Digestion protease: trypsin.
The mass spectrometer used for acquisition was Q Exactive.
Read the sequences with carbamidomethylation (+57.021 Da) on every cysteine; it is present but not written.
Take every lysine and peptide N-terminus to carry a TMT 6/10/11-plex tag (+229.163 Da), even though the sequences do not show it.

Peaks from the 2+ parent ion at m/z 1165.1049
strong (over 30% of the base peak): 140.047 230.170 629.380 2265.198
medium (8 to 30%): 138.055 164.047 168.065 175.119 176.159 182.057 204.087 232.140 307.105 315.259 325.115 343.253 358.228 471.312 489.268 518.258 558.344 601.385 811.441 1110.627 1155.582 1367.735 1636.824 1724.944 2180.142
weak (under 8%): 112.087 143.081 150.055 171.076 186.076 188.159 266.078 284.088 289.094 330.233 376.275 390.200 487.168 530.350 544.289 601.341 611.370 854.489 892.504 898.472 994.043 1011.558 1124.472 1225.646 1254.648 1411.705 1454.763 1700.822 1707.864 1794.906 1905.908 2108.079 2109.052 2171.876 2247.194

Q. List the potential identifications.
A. IQSAPQGEDVLSPSM(ox)QLQR, 99%

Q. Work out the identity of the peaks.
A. y1 = 175.119; y15 = 1700.822; b1 = 343.253; b2 = 471.312; b3 = 558.344; b4 = 629.380; b6 = 854.489; b9 = 1155.582; b10 = 1254.648; b11 = 1367.735; b12 = 1454.763; y7-CH4SO = 811.441; y8-CH4SO = 898.472; y9-CH4SO = 1011.558; y10-CH4SO = 1110.627; y11-CH4SO = 1225.646; y13-CH4SO = 1411.705; y15-CH4SO = 1636.824; y16-CH4SO = 1707.864; b4-H2O = 611.370; a1 = 315.259; a3 = 530.350; a4 = 601.385; R-NH3 immonium = 112.087; tag ion = 230.170

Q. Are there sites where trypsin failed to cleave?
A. It has none.

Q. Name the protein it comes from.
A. Dynein heavy chain, cytoplasmic (NEMVEDRAFT_v1g241316, A7RXA1), residues 2399 to 2417.

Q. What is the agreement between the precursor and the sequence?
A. The calculated m/z is 1165.1046, so the error is +0.3 ppm.

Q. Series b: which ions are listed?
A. b1, b2, b3, b4, b6, b9, b10, b11 and b12.